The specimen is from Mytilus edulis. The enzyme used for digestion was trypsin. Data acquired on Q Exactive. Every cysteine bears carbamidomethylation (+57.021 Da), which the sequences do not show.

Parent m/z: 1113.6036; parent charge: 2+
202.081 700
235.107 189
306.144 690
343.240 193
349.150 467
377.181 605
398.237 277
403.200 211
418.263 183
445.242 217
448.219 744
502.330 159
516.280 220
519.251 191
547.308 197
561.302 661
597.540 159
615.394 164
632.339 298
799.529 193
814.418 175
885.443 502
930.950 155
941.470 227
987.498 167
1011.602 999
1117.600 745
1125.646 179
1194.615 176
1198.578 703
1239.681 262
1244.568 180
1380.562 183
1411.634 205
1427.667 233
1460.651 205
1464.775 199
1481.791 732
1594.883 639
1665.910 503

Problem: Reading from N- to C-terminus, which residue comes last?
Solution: Lysine, i.e. K.

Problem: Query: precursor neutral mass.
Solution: The value is 2225.193 Da, the product of (m/z − 1.00728) and 2.

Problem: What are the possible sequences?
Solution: AYAAALALNQNNPDLALEILK (90%)

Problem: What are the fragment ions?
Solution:
1011.602	y9
448.219	b5
1481.791	y13
1198.578	b12-NH3
306.144	b3
561.302	b6
1594.883	y14
377.181	b4
1665.910	y15
632.339	b7
1239.681	y11
1464.775	y13-NH3
799.529	y7
235.107	b2
1125.646	y10
502.330	y4

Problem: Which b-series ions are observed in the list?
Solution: b2, b3, b4, b5, b6 and b7.

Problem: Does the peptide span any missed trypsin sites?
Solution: No missed cleavages.